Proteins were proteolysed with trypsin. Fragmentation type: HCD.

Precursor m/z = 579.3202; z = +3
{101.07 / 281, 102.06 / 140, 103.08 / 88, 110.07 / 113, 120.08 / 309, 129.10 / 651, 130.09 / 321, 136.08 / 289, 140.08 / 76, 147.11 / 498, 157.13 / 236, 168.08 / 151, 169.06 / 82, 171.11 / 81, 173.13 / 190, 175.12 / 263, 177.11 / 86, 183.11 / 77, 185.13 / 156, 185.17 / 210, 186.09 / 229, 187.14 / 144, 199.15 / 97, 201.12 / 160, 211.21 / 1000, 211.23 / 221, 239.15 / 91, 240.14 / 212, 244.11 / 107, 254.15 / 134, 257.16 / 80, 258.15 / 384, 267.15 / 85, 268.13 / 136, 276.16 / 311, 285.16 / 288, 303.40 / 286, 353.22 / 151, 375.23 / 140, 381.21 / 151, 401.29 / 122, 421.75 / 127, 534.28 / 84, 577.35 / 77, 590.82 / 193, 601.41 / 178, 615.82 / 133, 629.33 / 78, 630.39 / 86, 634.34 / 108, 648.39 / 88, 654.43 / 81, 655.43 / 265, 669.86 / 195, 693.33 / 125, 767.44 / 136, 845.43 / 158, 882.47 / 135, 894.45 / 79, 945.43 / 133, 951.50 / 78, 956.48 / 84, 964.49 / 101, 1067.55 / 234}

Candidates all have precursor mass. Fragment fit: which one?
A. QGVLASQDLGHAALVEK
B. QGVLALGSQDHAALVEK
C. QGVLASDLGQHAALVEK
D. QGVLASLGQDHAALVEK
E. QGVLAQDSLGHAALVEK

Candidate D, QGVLASLGQDHAALVEK. The number of matched b and y ions is 10 for A, 10 for B, 10 for C, 13 for D and 9 for E.

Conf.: very strong
Peak labels:
ion	m/z
y1 +K	147.11
y2 +E	276.16
y3 +V	375.23
y6 +AAL	630.39
y7 +H	767.44
y8 +D	882.47
y10 +GQ	1067.55
y10 2+	534.28
y11 2+ +L	590.82
y12 2+ +S	634.34
y13 2+ +A	669.86
b2 +QG	186.09
b3 +V	285.16
y1-H2O	129.10
y1-NH3	130.09
y2-H2O	258.15
b2-H2O	168.08
b2-NH3	169.06
b3-H2O	267.15
b3-NH3	268.13
b4-NH3	381.21
b10-H2O	951.50
b13-H2O 2+	615.82
a1	101.07
a3	257.16
imm E	102.06
imm H	110.07